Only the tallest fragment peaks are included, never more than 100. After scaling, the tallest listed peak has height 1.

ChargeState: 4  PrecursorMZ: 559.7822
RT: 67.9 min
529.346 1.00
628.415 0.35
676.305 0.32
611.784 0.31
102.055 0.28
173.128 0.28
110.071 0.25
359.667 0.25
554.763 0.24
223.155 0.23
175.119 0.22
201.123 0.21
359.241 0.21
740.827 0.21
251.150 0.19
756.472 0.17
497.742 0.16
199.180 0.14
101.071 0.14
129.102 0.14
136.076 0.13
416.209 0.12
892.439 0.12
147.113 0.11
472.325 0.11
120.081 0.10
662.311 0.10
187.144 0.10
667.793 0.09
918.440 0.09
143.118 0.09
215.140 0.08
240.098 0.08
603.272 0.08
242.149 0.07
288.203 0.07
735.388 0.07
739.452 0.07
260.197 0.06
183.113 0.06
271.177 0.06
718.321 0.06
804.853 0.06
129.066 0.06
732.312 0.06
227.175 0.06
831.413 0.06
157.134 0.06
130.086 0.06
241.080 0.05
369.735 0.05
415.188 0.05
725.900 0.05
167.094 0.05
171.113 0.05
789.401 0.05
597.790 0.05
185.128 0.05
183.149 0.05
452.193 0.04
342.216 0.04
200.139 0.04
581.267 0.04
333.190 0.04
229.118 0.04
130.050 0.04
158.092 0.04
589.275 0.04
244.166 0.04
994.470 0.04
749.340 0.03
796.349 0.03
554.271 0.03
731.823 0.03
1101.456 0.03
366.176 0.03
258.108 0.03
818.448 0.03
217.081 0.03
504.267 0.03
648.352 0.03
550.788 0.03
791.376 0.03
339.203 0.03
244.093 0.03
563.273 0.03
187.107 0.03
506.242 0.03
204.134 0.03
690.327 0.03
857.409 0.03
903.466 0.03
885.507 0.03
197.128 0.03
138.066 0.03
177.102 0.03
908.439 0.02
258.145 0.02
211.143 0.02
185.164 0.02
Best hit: HIDSAH(cam)LYNNEEQVGLAIR (moderate, 65%); else (cam)-HIDSAHLYNNEEQVGLAIR (very weak, 5%)
The fragments leave the site open.
Annotated peaks (best match):
175.119	y1
288.203	y2
359.241	y3
472.325	y4
529.346	y5
628.415	y6
756.472	y7
251.150	b2
366.176	b3
718.321	b6
359.667	b6²⁺
831.413	b7
416.209	b7²⁺
994.470	b8
497.742	b8²⁺
554.763	b9²⁺
611.784	b10²⁺
676.305	b11²⁺
740.827	b12²⁺
804.853	b13²⁺
158.092	y1-NH3
271.177	y2-NH3
342.216	y3-NH3
739.452	y7-NH3
603.272	b10-NH3²⁺
667.793	b11-NH3²⁺
731.823	b12-H2O²⁺
732.312	b12-NH3²⁺
796.349	b13-NH3²⁺
223.155	a2
690.327	a6
143.118	internal GL-CO
157.134	internal LA-CO
171.113	internal GL
185.128	internal LA
201.123	internal ID-CO
229.118	internal ID
240.098	internal EQ-H2O
242.149	internal GLA
244.093	internal NE
258.108	internal EQ
101.071	imm. Q
102.055	imm. E
110.071	imm. H
136.076	imm. Y

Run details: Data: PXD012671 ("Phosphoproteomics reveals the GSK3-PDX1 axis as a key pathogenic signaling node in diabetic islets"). Species in the dataset: Homo sapiens and Mus musculus. Sample conditions: material: pancreatic islets. Protein cleavage by trypsin. Fragment spectra were generated by HCD and measured on Q Exactive.